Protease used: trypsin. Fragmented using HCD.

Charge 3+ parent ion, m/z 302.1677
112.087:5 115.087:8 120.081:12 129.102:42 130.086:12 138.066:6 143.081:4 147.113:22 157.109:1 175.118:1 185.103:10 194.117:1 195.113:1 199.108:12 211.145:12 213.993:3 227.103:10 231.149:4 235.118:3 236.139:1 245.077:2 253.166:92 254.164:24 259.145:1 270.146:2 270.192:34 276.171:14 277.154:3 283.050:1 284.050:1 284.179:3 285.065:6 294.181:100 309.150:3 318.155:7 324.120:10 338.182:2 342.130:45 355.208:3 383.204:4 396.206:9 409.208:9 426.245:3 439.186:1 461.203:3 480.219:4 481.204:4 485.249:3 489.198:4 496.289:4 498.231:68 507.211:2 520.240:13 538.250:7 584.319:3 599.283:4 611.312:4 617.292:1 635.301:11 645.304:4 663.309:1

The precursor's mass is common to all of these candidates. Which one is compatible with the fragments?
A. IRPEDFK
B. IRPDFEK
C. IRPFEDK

Option A.

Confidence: 99%
Peak identities:
- 147.11: y1
- 294.18: y2
- 409.21: y3
- 538.25: y4
- 635.30: y5
- 318.16: y5++
- 396.21: y6++
- 270.19: b2
- 496.29: b4
- 611.31: b5
- 129.10: y1-H2O
- 130.09: y1-NH3
- 276.17: y2-H2O
- 277.15: y2-NH3
- 520.24: y4-H2O
- 617.29: y5-H2O
- 309.15: y5-H2O++
- 253.17: b2-NH3
- 175.12: b3-H2O++
- 199.11: internal PE-CO
- 227.10: internal PE
- 245.08: internal ED
- 254.16: internal RP
- 324.12: internal PED-H2O
- 342.13: internal PED
- 383.20: internal RPE
- 489.20: internal PEDF
- 498.23: internal RPED
- 112.09: imm(R-NH3)
- 120.08: imm(F)